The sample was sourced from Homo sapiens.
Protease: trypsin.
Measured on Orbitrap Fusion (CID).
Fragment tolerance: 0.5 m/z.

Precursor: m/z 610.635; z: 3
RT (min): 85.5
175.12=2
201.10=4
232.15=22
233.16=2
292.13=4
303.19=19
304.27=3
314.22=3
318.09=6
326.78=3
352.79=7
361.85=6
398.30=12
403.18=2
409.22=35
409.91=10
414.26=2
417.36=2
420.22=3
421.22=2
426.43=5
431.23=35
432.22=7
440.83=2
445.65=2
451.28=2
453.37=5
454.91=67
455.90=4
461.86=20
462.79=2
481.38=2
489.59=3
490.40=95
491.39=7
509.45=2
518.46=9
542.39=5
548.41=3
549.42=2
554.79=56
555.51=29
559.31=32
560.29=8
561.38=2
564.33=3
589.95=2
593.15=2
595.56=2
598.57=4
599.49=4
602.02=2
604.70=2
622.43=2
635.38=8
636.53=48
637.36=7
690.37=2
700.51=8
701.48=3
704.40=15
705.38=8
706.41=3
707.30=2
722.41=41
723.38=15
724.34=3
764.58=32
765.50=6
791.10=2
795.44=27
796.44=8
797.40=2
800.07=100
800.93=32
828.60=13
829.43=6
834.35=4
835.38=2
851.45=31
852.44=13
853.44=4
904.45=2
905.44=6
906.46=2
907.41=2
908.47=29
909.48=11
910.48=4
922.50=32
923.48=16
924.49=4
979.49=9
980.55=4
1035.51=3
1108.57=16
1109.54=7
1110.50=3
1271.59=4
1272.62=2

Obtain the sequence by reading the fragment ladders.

The neutral mass is 1828.883 Da for the 3+ precursor at m/z 610.635.

y series from the C-terminal end, starting value H2O + H+ (19.018):
y1 175.12: +156.10 = R
y2 232.15: +57.03 = G
y3 303.19: +71.04 = A
y4 431.23: +128.04 = Q
y5 559.31: +128.08 = Q
y6 722.41: +163.10 = Y
y7 851.45: +129.04 = E
y8 922.50: +71.05 = A
y9 1035.51: +113.01 = L/I
From the final y ion to the whole peptide (MH+): 794.38 = a gap that this step does not resolve

The b ions, taken from the N-terminus, build up from a proton (1.007):
b? 564.33: +563.32 = maybe C(+57.02) + V, or M + Q, after taking off the terminal +304.21; order not shown
b? 635.38: +71.05 = A
b? 795.44: +160.06 = C(+57.02)
b? 908.47: +113.03 = L/I
b? 979.49: +71.02 = A
b? 1108.57: +129.08 = E
b? 1271.59: +163.02 = Y

These steps get as far as (563.32 Da)AC[Carbamidomethyl]LAEYQQAGR, leaving the gaps open. Leu and Ile weigh the same, so both are written L.

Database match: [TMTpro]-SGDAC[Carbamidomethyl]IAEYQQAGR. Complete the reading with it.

Gap 563.32 -> [TMTpro]-SGD (563.288)
Its calculated mass is 1828.870 Da, and the precursor gives 1828.883.

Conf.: 99%
Matched peaks: {"175.12": "y1+", "232.15": "y2+", "303.19": "y3+", "398.30": "b5++", "426.43": "y7++", "431.23": "y4+", "432.22": "y4+ 13C", "454.91": "b6++", "461.86": "y8++", "490.40": "b7++", "518.46": "y9++", "554.79": "b8++", "559.31": "y5+", "560.29": "y5+ 13C", "564.33": "b3+", "635.38": "b4+", "636.53": "b9++", "700.51": "b10++", "704.40": "y6-H2O+", "722.41": "y6+", "723.38": "y6+ 13C", "764.58": "b11++", "795.44": "b5+", "796.44": "b5+ 13C", "800.07": "b12++", "828.60": "b13++", "851.45": "y7+", "852.44": "y7+ 13C", "904.45": "y8-H2O+", "905.44": "y8-NH3+", "906.46": "y8-NH3+ 13C", "908.47": "b6+", "909.48": "b6+ 13C", "922.50": "y8+", "923.48": "y8+ 13C", "979.49": "b7+", "980.55": "b7+ 13C", "1035.51": "y9+", "1108.57": "b8+", "1109.54": "b8+ 13C", "1271.59": "b9+", "1272.62": "b9+ 13C"}